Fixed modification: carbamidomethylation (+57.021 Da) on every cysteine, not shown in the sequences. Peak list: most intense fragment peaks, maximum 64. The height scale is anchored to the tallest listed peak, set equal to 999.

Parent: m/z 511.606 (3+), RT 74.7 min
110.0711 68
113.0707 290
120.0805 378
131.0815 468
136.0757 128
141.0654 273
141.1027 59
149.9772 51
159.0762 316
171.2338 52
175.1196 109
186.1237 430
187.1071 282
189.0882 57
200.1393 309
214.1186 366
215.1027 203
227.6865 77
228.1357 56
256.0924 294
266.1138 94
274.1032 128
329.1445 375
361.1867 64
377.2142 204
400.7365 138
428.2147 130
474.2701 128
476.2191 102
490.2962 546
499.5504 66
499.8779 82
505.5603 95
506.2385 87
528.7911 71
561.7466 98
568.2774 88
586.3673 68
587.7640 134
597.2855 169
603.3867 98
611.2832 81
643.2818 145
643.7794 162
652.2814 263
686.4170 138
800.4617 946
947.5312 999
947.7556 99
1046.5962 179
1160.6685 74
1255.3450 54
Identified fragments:
120.0805 → F immonium
131.0815 → a2
141.0654 → b2-H2O
159.0762 → b2
175.1196 → y1
186.1237 → internal VN-CO
187.1071 → internal DV-CO
214.1186 → internal VN
215.1027 → internal DV
256.0924 → b3-H2O
274.1032 → b3
329.1445 → internal DVN
361.1867 → internal NVF
377.2142 → y3
400.7365 → y7++
428.2147 → internal DVNV
474.2701 → y8++
490.2962 → y4
568.2774 → b6-H2O
603.3867 → y5
686.4170 → y6
800.4617 → y7
947.5312 → y8
1046.5962 → y9
Likeliest peptide: GTDVNVFNT[Dehydrated]ILTTR
Confidence: high
Mods: dehydration on T9
Theoretical neutral mass: 1531.7995 Da
Bonds covered: 10 of 13
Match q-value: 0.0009
Organism: Homo sapiens
Observed mass: 1531.796 Da
Residues whose order the peaks leave open: G1-T2, V4-N5

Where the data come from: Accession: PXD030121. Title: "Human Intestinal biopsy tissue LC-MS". Sample origin: Homo sapiens. Proteins were subjected to digestion with trypsin. The measurements used Orbitrap Exploris 480 as the mass spectrometer and HCD for fragmentation.